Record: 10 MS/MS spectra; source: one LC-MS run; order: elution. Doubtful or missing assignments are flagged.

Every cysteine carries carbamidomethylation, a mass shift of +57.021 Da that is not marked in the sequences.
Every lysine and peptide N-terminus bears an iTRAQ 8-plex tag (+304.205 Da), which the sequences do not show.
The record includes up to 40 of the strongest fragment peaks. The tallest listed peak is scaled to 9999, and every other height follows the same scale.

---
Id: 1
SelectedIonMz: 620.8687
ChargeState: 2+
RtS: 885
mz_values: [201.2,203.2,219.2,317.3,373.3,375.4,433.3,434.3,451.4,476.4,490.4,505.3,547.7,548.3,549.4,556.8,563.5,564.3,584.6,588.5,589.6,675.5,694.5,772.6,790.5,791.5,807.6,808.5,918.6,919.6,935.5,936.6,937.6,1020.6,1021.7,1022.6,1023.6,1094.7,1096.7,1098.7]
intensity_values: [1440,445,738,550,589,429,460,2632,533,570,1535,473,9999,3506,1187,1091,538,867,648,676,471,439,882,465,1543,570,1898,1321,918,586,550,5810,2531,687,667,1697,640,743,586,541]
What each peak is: none made
Sequence: unidentified

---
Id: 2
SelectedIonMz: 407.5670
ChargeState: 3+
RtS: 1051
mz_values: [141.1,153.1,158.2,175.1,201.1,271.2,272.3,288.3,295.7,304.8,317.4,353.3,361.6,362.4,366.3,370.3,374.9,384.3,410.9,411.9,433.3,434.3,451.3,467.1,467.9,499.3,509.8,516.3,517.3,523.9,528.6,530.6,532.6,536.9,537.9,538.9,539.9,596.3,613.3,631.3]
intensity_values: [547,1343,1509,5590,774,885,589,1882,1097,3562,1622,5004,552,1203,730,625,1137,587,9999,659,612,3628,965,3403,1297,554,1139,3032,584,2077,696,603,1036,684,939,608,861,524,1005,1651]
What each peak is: 175.1 is y1 +R; 288.3 is y2 +L; 201.1 is y3^2 +I; 516.3 is y4 +D; 631.3 is y5 +D; 434.3 is b1 +E; 295.7 is b2^2 +R; 353.3 is b3^2 +D; 410.9 is b4^2 +D; 467.1 is b5^2 +I; 523.9 is b6^2 +L; 158.2 is y1-17; 271.2 is y2-17; 384.3 is y3-17; 499.3 is y4-17; 613.3 is y5-18; 517.3 is y4+i
Sequence: ERDDILR [high]

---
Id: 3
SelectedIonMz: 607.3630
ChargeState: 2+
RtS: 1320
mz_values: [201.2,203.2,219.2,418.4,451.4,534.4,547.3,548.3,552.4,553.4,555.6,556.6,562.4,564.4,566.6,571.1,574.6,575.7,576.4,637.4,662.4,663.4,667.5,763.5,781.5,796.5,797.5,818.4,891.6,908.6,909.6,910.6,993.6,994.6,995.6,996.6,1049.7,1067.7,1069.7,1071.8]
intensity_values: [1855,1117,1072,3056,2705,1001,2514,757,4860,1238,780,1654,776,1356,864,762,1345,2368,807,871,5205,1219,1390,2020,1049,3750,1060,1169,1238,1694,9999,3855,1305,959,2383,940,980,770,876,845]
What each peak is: none made
Sequence: unassigned

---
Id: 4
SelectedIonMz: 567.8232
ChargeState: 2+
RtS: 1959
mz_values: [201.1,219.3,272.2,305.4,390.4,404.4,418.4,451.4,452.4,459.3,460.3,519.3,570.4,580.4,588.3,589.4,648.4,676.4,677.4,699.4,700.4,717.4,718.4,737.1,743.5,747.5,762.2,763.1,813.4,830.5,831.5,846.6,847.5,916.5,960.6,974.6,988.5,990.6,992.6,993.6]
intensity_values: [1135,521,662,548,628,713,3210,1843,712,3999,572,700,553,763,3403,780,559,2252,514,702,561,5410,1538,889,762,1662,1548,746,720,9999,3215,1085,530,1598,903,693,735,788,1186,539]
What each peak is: 459.3 is y4; 588.3 is y5 +E; 717.4 is y6 +E; 418.4 is b1 +L; 676.4 is b3 +EE; 747.5 is b4 +A; 846.6 is b5 +V; 960.6 is b6 +N; 272.2 is y2-17; 570.4 is y5-18; 699.4 is y6-18; 390.4 is a1; 519.3 is a2; 648.4 is a3; 460.3 is y4+i; 589.4 is y5+i; 677.4 is b3+i; 718.4 is y6+i; 847.5 is b5+i
Sequence: LEEAVNR [high]; or IEELGGGR [very low]

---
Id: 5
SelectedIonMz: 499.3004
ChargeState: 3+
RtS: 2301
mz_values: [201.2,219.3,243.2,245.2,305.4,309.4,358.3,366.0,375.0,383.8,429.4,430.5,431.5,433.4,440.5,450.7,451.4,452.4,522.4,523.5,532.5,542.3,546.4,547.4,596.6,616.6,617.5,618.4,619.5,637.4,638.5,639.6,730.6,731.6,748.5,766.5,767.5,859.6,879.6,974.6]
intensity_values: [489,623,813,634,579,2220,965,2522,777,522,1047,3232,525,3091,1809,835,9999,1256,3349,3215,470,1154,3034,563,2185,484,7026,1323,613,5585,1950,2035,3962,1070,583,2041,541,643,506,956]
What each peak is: 451.4 is y1 +K; 522.4 is y2 +A; 637.4 is y3 +D; 766.5 is y4 +E; 383.8 is y4^2; 879.6 is y5 +L; 440.5 is y5^2; 532.5 is y7^2 +LA; 546.4 is b2 +QL; 617.5 is b3 +A; 309.4 is b3^2; 730.6 is b4 +L; 366.0 is b4^2; 859.6 is b5 +E; 430.5 is b5^2; 974.6 is b6 +D; 748.5 is y4-18; 375.0 is y4-18^2; 433.4 is b1 or y1-18; 452.4 is y1+i; 547.4 is b2+i; 618.4 is b3+i; 638.5 is y3+i; 731.6 is b4+i; 767.5 is y4+i
Sequence: QLALEDAK [very high]

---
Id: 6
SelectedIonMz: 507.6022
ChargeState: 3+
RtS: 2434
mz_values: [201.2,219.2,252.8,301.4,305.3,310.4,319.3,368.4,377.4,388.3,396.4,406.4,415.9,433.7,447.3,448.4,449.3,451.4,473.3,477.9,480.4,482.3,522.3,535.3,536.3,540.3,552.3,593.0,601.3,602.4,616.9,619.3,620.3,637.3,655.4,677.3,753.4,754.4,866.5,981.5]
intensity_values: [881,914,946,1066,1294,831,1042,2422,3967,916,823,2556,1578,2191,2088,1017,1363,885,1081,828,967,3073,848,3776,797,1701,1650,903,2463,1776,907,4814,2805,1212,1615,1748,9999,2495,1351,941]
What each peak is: none made
Sequence: no reliable match

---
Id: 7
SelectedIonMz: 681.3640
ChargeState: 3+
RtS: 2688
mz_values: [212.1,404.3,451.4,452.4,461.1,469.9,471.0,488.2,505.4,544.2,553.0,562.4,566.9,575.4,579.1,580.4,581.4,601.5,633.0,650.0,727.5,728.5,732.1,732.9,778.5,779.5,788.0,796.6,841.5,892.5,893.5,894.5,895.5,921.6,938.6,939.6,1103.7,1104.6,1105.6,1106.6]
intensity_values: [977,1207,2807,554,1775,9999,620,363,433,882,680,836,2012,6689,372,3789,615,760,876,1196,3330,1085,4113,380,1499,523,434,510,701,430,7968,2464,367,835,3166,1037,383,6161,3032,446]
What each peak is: 451.4 is y1 +K; 580.4 is y2 +E; 727.5 is y3 +F; 841.5 is y4 +N; 938.6 is y5 +P; 469.9 is y5^2; 575.4 is y7^2 +PN; 633.0 is y8^2 +D; 404.3 is b1 +V; 505.4 is b2 +T; 778.5 is b4 +CI; 893.5 is b5 +D; 1104.6 is b7 +PN; 553.0 is b7^2; 601.5 is b8^2 +P; 732.1 is b10^2 +NF; 796.6 is b11^2 +E; 562.4 is y2-18; 921.6 is y5-17; 452.4 is y1+i; 581.4 is y2+i; 728.5 is y3+i; 779.5 is b4+i; 894.5 is b5+i; 939.6 is y5+i; 1105.6 is b7+i
Sequence: VTCIDPNPNFEK [very high]

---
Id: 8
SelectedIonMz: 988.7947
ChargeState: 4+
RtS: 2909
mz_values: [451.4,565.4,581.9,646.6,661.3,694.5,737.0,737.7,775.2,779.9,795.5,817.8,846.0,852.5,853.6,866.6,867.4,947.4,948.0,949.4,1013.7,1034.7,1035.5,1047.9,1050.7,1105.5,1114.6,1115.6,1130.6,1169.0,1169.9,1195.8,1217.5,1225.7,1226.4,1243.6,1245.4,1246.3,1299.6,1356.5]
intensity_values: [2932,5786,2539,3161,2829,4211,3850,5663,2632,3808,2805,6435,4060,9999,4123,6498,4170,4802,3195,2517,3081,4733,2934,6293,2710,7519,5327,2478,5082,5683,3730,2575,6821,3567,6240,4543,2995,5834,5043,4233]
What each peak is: none made
Sequence: no peptide assigned

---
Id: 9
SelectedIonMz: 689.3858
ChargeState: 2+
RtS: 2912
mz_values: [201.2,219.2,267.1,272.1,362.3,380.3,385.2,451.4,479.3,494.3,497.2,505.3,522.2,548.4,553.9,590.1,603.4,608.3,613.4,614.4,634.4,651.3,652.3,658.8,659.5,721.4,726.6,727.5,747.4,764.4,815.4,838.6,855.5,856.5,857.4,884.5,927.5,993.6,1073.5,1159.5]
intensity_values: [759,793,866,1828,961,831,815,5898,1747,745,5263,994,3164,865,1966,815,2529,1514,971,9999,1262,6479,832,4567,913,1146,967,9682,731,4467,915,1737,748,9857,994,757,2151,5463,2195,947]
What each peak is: 451.4 is y1 +K; 522.2 is y2 +A; 651.3 is y3 +E; 855.5 is y5 +GF; 727.5 is b4; 856.5 is b5 +E; 927.5 is b6 +A; 634.4 is y3-17; 505.3 is b2-18 or y2-17; 838.6 is b5-18 or y5-17; 652.3 is y3+i; 857.4 is b5+i
Sequence: M(ox)AGFEAK [low]

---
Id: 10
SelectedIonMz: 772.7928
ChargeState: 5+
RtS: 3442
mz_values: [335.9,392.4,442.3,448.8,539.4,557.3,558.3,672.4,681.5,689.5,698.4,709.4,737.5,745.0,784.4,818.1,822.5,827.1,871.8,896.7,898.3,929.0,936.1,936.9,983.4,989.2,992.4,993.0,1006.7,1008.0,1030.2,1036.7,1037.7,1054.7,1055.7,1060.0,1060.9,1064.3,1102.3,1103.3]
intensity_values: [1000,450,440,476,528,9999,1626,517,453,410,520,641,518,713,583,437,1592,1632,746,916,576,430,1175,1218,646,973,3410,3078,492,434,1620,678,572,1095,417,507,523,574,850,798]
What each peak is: 557.3 is y5; 672.4 is y6 +D; 1054.7 is y10; 871.8 is y16^2; 989.2 is y26^3; 335.9 is b3^2 +HLD; 392.4 is b4^2 +L; 896.7 is b5 +I; 448.8 is b5^2; 689.5 is b9^2; 1060.0 is b15^2; 992.4 is b23^3; 1030.2 is b24^3 +L; 1102.3 is b26^3 +TD; 539.4 is y5-18; 1036.7 is y10-18; 822.5 is y22-18^3; 936.1 is b13-18^2 or b21^3; 558.3 is y5+i; 1055.7 is y10+i
Sequence: HLDLIYNFGCHLTDDYRPGVDPALTDPTLAR [very high]

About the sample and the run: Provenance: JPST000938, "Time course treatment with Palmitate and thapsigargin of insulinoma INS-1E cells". The specimen is from Rattus rattus. Proteins were proteolysed with trypsin. Spectra from LTQ Orbitrap Velos, fragmentation method CID. Fragment tolerance: 0.5 m/z.